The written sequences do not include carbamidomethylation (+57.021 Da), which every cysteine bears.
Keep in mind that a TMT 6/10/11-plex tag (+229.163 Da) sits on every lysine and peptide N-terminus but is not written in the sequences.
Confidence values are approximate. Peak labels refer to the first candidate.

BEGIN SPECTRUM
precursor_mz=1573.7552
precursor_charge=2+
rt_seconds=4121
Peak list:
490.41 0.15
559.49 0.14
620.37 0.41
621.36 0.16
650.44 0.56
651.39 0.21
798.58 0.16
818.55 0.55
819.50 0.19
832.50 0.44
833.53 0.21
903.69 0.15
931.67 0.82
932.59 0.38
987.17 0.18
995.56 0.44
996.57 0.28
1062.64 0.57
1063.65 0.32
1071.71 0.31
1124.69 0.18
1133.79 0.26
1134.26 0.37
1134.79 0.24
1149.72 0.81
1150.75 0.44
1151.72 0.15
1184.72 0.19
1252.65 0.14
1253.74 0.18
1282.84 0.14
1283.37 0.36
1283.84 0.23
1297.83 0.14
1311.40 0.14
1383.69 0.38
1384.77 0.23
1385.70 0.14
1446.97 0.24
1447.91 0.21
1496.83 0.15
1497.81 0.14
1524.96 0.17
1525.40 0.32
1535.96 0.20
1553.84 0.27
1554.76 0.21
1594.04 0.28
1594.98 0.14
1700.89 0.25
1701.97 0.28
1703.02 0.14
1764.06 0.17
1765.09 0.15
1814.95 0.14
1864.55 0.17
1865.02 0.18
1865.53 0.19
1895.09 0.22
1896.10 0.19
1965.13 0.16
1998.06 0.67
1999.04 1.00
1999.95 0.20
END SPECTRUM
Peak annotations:
  620.37 y5
  832.50 y7 +PD
  995.56 y8 +Y
  1124.69 y9 +E
  1252.65 y10 +Q
  1383.69 y11 +M
  1496.83 y12 +L
  1553.84 y13 +G
  1700.89 y14 +F
  1998.06 y17 +PSL
  490.41 b2 +FL
  650.44 b3 +C
  818.55 b5 +PA
  931.67 b6 +I
  1062.64 b7 +M
  1149.72 b8 +S
  1446.97 b11 +PSL
  1594.04 b12 +F
  1764.06 b14 +GL
  1895.09 b15 +M
  903.69 a6
  621.36 y5 isotope
  651.39 b3 isotope
  819.50 b5 isotope
  833.53 y7 isotope
  932.59 b6 isotope
  996.57 y8 isotope
  1063.65 b7 isotope
  1150.75 b8 isotope
  1384.77 y11 isotope
  1447.91 b11 isotope
  1497.81 y12 isotope
  1554.76 y13 isotope
  1594.98 b12 isotope
  1701.97 y14 isotope
  1765.09 b14 isotope
  1896.10 b15 isotope
  1999.04 y17 isotope
Call: FLCPAIMSPSLFGLMQEYPDEQTSR - 99%
Modified residues: only the fixed ones
Error: -5.3 ppm
Intensity explained: 71%
Cleavages seen: 15 of 24
Neutral mass: 3145.496 Da
Order not fixed by the main ion series: F1-L2, P4-A5, P9-L11, P19-D20, E21-R25

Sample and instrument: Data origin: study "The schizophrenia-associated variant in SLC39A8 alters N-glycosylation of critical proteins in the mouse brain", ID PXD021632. Derived from Mus musculus. The sample: material: cerebral cortex; time: adult; extract: N-glycopeptides (HILIC and multi-lectin enrichment, PNGase F deglycosylated); fraction: 14. Enzyme: trypsin. Fragmentation was carried out by CID, with Orbitrap Fusion Lumos as the instrument. Fragment m/z values are accurate only to about 0.5.